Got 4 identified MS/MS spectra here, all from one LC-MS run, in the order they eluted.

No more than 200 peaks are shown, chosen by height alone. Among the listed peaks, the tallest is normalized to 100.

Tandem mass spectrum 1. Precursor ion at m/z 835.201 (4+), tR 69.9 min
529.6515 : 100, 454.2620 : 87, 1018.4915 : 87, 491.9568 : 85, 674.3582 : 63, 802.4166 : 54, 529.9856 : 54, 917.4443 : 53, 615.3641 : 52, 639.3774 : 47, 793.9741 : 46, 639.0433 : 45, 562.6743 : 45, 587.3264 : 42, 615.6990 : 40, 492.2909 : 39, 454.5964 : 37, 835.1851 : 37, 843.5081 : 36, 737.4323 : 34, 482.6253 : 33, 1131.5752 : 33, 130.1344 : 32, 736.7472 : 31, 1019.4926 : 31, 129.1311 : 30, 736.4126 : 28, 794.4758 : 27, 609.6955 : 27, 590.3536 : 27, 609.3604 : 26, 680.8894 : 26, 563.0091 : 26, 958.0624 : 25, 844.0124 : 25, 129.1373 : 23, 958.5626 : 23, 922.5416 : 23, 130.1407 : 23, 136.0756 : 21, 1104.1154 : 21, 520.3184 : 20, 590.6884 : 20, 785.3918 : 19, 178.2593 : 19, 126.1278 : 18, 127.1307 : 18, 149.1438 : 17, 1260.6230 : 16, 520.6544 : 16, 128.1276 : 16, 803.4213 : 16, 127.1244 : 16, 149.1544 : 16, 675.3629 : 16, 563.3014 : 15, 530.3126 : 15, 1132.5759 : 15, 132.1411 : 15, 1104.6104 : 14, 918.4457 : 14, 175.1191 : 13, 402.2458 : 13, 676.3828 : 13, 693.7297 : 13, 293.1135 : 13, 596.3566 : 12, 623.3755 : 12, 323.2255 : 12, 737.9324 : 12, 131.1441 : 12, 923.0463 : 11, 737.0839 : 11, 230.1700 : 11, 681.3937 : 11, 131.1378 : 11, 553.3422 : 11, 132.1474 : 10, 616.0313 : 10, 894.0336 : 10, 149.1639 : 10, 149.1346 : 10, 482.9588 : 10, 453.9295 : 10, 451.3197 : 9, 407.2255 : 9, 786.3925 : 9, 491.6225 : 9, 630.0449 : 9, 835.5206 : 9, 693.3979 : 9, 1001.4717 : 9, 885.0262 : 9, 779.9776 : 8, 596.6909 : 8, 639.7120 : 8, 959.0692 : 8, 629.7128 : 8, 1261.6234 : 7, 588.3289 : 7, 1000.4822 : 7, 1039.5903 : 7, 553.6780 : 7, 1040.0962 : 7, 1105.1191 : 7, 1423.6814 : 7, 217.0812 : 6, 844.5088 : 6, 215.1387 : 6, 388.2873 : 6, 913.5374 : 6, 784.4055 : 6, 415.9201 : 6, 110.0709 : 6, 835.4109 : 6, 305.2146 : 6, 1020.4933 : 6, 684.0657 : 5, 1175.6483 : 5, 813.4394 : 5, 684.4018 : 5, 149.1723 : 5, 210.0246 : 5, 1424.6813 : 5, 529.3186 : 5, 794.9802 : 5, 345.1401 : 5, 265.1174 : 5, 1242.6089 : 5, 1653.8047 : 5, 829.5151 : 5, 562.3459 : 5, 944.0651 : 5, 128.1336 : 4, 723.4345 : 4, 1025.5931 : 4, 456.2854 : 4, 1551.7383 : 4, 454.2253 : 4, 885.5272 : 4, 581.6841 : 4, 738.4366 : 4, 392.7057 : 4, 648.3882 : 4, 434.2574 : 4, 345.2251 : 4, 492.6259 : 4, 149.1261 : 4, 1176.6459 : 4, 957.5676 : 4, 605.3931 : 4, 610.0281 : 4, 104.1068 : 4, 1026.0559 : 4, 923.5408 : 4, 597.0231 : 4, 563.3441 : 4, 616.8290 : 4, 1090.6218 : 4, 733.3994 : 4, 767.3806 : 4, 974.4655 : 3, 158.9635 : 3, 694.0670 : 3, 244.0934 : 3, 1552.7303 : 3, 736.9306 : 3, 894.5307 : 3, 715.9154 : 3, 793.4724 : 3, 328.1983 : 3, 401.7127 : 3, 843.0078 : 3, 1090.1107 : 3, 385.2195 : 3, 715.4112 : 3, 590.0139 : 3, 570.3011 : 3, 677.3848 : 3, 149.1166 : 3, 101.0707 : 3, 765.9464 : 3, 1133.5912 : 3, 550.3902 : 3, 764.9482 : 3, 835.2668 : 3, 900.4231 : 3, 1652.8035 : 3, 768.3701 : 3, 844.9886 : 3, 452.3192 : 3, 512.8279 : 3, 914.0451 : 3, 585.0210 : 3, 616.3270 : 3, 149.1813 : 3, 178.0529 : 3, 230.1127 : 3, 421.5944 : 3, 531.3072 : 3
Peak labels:
imm. Q 101.0707
imm. H 110.0709
reporter ion 126.1278
reporter ion 127.1244
reporter ion 127.1307
reporter ion 128.1276
reporter ion 128.1336
reporter ion 129.1311
reporter ion 129.1373
reporter ion 130.1344
reporter ion 130.1407
reporter ion 131.1378
reporter ion 131.1441
reporter ion 132.1411
reporter ion 132.1474
imm. Y 136.0756
y1 175.1191
int. IT 215.1387
int. TD 217.0812
int. TGA 230.1127
int. DQ 244.0934
int. YE-CO 265.1174
int. YE 293.1135
cleaved tag 305.2146
y3-NH3 328.1983
int. TDQ 345.1401
y3 345.2251
y4-NH3 385.2195
y9-H2O++ 392.7057
y9++ 401.7127
y4 402.2458
b4++ 407.2255
b5+++ 415.9201
b1 434.2574
b6+++ 454.2620
b6+++ iso1 454.5964
b7+++ 491.9568
b7+++ iso1 492.2909
b7+++ iso2 492.6259
b8+++ 529.6515
b8+++ iso1 529.9856
b9+++ 562.6743
b9+++ iso1 563.0091
b2 563.3014
b9+++ iso2 563.3441
y7-NH3 570.3011
y7 587.3264
y7 iso1 588.3289
b10+++ 596.3566
b10+++ iso1 596.6909
b10+++ iso2 597.0231
b11+++ 615.3641
b11+++ iso1 615.6990
b11+++ iso2 616.0313
b5++ 623.3755
b12+++ 639.0433
b12+++ iso1 639.3774
b12+++ iso2 639.7120
a3 648.3882
y8 674.3582
y8 iso1 675.3629
b3 676.3828
b3 iso1 677.3848
b6++ 680.8894
b6++ iso1 681.3937
b13+++ 693.3979
b13+++ iso1 693.7297
b13+++ iso2 694.0670
b14+++ 736.4126
b14+++ iso1 736.7472
b14+++ iso2 737.0839
b7++ 737.4323
b7++ iso1 737.9324
b7++ iso2 738.4366
y9-H2O 784.4055
y9-NH3 785.3918
y9-NH3 iso1 786.3925
b8++ 793.9741
b8++ iso1 794.4758
b8++ iso2 794.9802
y9 802.4166
y9 iso1 803.4213
b4 813.4394
b9++ 843.5081
b9++ iso1 844.0124
b9++ iso2 844.5088
b10-H2O++ 885.0262
b10-H2O++ iso1 885.5272
b10++ 894.0336
b10++ iso1 894.5307
y10-NH3 900.4231
b11-H2O++ 913.5374
b11-H2O++ iso1 914.0451
y10 917.4443
y10 iso1 918.4457
b11++ 922.5416
b11++ iso1 923.0463
b11++ iso2 923.5408
b12++ 958.0624
b12++ iso1 958.5626
b12++ iso2 959.0692
y11-H2O 1000.4822
y11-NH3 1001.4717
y11 1018.4915
y11 iso1 1019.4926
y11 iso2 1020.4933
b13++ 1039.5903
b13++ iso1 1040.0962
b14++ 1104.1154
b14++ iso1 1104.6104
b14++ iso2 1105.1191
y12 1131.5752
y12 iso1 1132.5759
y13-H2O 1242.6089
y13 1260.6230
y13 iso1 1261.6234
y14 1423.6814
y14 iso1 1424.6813
y16 1551.7383
y16 iso1 1552.7303
Candidates, best first:
  [+304.2071]-EEIHK[+304.2071]DLLVTGAYEITDQSGGAGGLR (99%)
Mods: a TMTpro tag on the N-terminus and a TMTpro tag on K5
Calculated mass: 3336.7811 Da
Cleavages seen: 22 of 25
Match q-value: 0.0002
Neutral mass: 3336.775 Da

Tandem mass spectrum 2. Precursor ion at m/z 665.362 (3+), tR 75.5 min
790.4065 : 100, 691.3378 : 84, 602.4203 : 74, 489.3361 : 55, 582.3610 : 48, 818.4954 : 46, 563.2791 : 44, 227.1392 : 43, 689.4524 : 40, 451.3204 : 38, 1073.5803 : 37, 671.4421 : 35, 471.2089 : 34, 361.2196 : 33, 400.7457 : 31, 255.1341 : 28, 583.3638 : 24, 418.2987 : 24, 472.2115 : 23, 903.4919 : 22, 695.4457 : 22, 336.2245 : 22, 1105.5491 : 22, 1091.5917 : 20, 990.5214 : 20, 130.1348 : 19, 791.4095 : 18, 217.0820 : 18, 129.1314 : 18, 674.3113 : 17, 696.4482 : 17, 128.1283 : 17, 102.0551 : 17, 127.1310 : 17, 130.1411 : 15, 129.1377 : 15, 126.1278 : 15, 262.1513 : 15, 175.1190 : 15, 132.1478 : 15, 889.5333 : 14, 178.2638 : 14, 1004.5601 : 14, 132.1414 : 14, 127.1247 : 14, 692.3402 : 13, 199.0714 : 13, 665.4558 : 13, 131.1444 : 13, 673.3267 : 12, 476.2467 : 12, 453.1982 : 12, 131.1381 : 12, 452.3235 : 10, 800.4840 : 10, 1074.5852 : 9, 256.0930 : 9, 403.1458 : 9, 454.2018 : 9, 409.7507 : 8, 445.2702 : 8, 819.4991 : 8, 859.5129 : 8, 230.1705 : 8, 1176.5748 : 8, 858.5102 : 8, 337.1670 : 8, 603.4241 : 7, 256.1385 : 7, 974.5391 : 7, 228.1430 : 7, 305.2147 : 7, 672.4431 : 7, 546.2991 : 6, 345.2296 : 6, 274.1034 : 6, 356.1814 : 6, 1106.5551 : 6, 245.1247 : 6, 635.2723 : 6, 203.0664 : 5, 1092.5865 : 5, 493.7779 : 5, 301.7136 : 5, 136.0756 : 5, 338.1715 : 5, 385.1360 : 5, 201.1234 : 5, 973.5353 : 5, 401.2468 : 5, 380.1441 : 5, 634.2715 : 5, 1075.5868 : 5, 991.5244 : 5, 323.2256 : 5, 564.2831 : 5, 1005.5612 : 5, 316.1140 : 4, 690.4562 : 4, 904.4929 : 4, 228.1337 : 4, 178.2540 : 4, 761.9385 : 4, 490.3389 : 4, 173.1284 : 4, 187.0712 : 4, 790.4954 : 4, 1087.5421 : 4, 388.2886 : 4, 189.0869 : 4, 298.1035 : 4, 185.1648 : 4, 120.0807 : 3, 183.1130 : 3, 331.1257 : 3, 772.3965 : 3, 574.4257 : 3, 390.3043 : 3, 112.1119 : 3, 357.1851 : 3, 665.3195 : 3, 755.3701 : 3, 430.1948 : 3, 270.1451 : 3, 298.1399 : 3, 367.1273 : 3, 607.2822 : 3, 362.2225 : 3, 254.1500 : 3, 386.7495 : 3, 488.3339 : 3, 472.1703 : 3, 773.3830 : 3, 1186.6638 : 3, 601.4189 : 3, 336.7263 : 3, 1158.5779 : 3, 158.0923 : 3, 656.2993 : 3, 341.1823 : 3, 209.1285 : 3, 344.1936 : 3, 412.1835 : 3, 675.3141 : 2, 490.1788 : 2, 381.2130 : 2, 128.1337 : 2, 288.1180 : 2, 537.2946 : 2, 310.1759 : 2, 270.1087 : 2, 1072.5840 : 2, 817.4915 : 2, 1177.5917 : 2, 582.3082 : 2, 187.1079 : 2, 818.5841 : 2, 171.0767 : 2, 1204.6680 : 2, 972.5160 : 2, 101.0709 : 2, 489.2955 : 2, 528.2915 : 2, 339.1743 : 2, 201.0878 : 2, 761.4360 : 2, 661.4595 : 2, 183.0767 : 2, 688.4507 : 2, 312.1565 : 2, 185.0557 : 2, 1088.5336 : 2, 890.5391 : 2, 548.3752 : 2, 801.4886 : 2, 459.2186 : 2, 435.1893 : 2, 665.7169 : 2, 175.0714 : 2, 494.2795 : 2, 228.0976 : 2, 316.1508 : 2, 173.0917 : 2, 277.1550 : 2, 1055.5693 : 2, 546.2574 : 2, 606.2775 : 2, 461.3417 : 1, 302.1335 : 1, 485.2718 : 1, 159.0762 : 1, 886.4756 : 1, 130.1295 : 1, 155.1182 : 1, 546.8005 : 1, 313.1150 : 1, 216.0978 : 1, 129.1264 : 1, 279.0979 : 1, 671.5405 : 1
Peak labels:
imm. Q 101.0709
imm. E 102.0551
reporter ion 126.1278
reporter ion 127.1247
reporter ion 127.1310
reporter ion 128.1283
reporter ion 128.1337
reporter ion 129.1264
reporter ion 129.1314
reporter ion 129.1377
reporter ion 130.1295
reporter ion 130.1348
reporter ion 130.1411
reporter ion 131.1381
reporter ion 131.1444
reporter ion 132.1414
reporter ion 132.1478
y1-NH3 158.0923
int. AD-CO 159.0762
int. EA-CO 173.0917
int. LS-CO 173.1284
int. DS-CO 175.0714
y1 175.1190
int. EA-H2O 183.0767
int. LS-H2O 183.1130
int. DS-H2O 185.0557
int. AD 187.0712
int. VS 187.1079
int. SE-CO 189.0869
int. SE-H2O 199.0714
int. EA 201.0878
int. LS 201.1234
int. DS 203.0664
int. QS 216.0978
int. SE 217.0820
int. VQ 228.1337
y2-NH3 245.1247
int. ADS-H2O 256.0930
y2 262.1513
int. SEA-H2O 270.1087
int. ADS 274.1034
int. SEA 288.1180
int. EAD-H2O 298.1035
int. DSL-H2O 298.1399
int. SDV 302.1335
cleaved tag 305.2147
int. QSD-H2O 313.1150
int. EAD 316.1140
int. DSL 316.1508
int. QSD 331.1257
y6-H2O++ 337.1670
y3-NH3 344.1936
y3 361.2196
y3 iso1 362.2225
a1 390.3043
int. SEAD 403.1458
b1 418.2987
int. VQSD 430.1948
y4-NH3 459.2186
a2 461.3417
y4 476.2467
b2 489.3361
b2 iso1 490.3389
y5-NH3 546.2574
y5 563.2791
y5 iso1 564.2831
a3 574.4257
b3 602.4203
b3 iso1 603.4241
a4 661.4595
b4-H2O 671.4421
b4-H2O iso1 672.4431
y6-H2O 673.3267
y6-NH3 674.3113
y6-NH3 iso1 675.3141
b4 689.4524
b4 iso1 690.4562
y6 691.3378
y6 iso1 692.3402
y7-H2O 772.3965
y7-NH3 773.3830
y7 790.4065
a5 790.4954
y7 iso1 791.4095
b5-H2O 800.4840
b5-H2O iso1 801.4886
b5 818.4954
b5 iso1 819.4991
b6 889.5333
b6 iso1 890.5391
y8 903.4919
y8 iso1 904.4929
y9-H2O 972.5160
y9 990.5214
y9 iso1 991.5244
b7 1004.5601
b7 iso1 1005.5612
b8-H2O 1073.5803
b8-H2O iso1 1074.5852
b8-H2O iso2 1075.5868
y10-H2O 1087.5421
b8 1091.5917
b8 iso1 1092.5865
y10 1105.5491
y10 iso1 1106.5551
y11-H2O 1158.5779
b9-H2O 1186.6638
b9 1204.6680
Candidates, best first:
  [+304.2071]-LALSEADSLVQSDVSR (99%)
Mods: a TMTpro tag on the N-terminus
Calculated mass: 1993.0652 Da
Cleavages seen: 15 of 15
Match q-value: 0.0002
Organism: Mus musculus
Neutral mass: 1993.064 Da

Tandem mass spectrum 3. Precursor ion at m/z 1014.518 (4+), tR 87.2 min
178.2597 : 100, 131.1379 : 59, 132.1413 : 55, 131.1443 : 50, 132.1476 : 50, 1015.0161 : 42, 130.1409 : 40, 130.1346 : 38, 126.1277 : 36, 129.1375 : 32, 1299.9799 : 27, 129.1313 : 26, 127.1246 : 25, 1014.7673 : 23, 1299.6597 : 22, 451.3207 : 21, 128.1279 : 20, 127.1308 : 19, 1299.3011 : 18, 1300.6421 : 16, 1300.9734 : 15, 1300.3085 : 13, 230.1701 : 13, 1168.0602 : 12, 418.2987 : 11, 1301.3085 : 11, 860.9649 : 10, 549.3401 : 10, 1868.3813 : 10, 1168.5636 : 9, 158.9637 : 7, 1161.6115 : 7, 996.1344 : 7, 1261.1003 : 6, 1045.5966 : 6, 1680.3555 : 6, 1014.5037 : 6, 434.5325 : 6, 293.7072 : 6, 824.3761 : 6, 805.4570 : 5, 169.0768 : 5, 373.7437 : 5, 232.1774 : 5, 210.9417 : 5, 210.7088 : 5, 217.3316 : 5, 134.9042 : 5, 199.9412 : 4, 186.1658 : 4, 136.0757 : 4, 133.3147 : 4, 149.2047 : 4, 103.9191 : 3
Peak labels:
reporter ion 126.1277
reporter ion 127.1246
reporter ion 127.1308
reporter ion 128.1279
reporter ion 129.1313
reporter ion 129.1375
reporter ion 130.1346
reporter ion 130.1409
reporter ion 131.1379
reporter ion 131.1443
reporter ion 132.1413
reporter ion 132.1476
imm. Y 136.0757
b1 418.2987
y1 451.3207
b2 549.3401
b4 805.4570
y9++ 860.9649
b16++ 1168.0602
b16++ iso1 1168.5636
b18++ 1261.1003
Candidates, best first:
  [+304.2071]-LMQQLQDLEEC[+57.0215]REELDADEYEETK[+304.2071]K[+304.2071] (90%)
Mods: a TMTpro tag on the N-terminus, carbamidomethylation on C11, a TMTpro tag on K24 and a TMTpro tag on K25
Calculated mass: 4054.0333 Da
Cleavages seen: 6 of 24
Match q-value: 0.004
Organism: Mus musculus
Neutral mass: 4054.043 Da

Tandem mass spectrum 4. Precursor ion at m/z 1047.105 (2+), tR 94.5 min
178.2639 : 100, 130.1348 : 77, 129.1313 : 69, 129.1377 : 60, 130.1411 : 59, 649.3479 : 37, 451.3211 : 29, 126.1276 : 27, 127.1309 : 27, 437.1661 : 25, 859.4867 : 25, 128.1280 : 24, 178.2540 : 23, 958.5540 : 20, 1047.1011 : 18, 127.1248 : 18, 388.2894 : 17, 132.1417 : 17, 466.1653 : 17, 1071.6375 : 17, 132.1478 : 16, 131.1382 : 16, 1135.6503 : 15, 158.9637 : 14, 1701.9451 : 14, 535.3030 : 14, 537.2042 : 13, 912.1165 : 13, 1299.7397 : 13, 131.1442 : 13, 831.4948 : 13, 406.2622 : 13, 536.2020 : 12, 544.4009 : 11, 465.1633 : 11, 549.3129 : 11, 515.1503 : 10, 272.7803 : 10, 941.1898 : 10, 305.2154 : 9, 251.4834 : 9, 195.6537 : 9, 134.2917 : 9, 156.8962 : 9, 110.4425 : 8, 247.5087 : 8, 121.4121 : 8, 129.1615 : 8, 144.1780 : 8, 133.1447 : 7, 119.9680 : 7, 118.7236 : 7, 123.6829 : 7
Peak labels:
reporter ion 126.1276
reporter ion 127.1248
reporter ion 127.1309
reporter ion 128.1280
reporter ion 129.1313
reporter ion 129.1377
reporter ion 130.1348
reporter ion 130.1411
reporter ion 131.1382
reporter ion 131.1442
reporter ion 132.1417
reporter ion 132.1478
reporter ion 133.1447
cleaved tag 305.2154
b1 406.2622
y1 451.3211
b2 535.3030
y2-NH3 549.3129
b3 649.3479
a5 831.4948
b5 859.4867
b6 958.5540
parent++ 1047.1011
b7 1071.6375
y7 1135.6503
b9 1299.7397
Candidates, best first:
  [+304.2071]-TENPLVLIDEVDK[+304.2071] (99%)
Mods: a TMTpro tag on the N-terminus and a TMTpro tag on K13
Calculated mass: 2092.1913 Da
Cleavages seen: 8 of 12
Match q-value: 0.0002
Organism: Mus musculus
Neutral mass: 2092.195 Da

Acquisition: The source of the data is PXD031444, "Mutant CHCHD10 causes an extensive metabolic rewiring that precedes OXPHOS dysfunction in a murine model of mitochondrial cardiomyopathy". Species sampled: Mus musculus. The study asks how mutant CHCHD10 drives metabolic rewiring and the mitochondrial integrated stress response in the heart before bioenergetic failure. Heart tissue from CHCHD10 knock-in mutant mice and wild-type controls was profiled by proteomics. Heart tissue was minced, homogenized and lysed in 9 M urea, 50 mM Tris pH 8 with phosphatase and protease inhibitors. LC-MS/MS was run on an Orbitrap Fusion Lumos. The proteins had been digested by trypsin. Fragmentation: HCD; instrument: Orbitrap Fusion Lumos.